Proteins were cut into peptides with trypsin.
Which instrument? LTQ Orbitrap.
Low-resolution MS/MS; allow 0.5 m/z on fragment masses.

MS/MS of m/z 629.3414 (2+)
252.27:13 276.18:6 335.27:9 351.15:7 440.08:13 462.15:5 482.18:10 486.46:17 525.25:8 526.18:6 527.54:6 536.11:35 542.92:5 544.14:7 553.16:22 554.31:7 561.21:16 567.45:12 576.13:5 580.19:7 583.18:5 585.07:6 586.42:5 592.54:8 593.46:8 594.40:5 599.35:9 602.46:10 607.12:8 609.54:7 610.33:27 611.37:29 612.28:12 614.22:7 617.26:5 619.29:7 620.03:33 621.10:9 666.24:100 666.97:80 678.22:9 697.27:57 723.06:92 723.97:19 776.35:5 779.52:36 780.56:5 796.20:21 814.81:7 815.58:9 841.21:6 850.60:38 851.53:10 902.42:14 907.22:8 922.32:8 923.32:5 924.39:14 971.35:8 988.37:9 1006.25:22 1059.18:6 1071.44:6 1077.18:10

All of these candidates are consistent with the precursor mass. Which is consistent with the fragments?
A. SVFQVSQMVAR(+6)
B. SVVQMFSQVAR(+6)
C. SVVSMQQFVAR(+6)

Pick A, SVFQVSQMVAR(+6). b and y ions with a match: 15 for A, 9 for B and 8 for C.

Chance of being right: 0.99
Annotation: y3 at 351.15; y4 at 482.18; y5 at 610.33; y6 at 697.27; y8 at 924.39; y9 at 1071.44; y9^2+ at 536.11; b4 at 462.15; b5 at 561.21; b7 at 776.35; b8 at 907.22; b5-17 at 544.14; b9-18 at 988.37; precursor-18^2+ at 620.03